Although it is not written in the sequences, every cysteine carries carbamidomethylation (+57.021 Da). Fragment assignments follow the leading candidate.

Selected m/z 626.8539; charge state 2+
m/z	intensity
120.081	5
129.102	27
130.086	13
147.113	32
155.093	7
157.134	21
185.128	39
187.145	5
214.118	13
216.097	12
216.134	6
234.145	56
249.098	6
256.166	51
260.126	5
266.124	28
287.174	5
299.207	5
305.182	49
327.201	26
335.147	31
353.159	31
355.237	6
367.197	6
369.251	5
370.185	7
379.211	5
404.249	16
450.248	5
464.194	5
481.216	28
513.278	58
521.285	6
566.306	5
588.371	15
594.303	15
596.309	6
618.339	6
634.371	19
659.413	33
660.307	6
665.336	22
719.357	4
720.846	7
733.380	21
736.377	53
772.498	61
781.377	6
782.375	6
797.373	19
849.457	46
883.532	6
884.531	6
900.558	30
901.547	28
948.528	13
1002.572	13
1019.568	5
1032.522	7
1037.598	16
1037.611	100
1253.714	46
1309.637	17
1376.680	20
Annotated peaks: y1 (147.113), y2 (234.145), y3 (305.182), y4 (404.249), y6 (588.371), y7 (659.413), y8 (772.498), y9 (900.558), y10 (1037.611), b2 (216.097), b3 (353.159), b4 (481.216), b5 (594.303), b6 (665.336), b7 (736.377), b8 (849.457), b9 (948.528), b10 (1019.568), y1-H2O (129.102), y1-NH3 (130.086), y2-H2O (216.134), y3-H2O (287.174), y9-NH3 (883.532), b3-H2O (335.147), b4-NH3 (464.194), b7-NH3 (719.357), a5 (566.306), prec-NH3²⁺ (618.339), int LA-CO (157.134), int LA (185.128), int LAA (256.166), int QH (266.124), int AALV (355.237), int LAAL (369.251), int HQL (379.211), int HQLA (450.248), y9-NH3 13C (884.531)
Top candidate: SQHQLAALVASK (99%)
Modified residues: none; Intensity explained: 70%; Backbone bonds with an ion: 10 of 11; Taxon: Spodoptera frugiperda

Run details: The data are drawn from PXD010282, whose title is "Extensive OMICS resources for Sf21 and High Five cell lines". Species in the dataset: Spodoptera frugiperda and Trichoplusia ni. Recorded for this sample: strain: High Five; material: cells; extract: tryptic peptides, high pH reversed-phase prefractionated; method: MaxQuant Andromeda peak list, HCD FTMS. Digestion enzyme: trypsin. Fragment m/z values are singly charged equivalents where a charge could be assigned, and as recorded otherwise.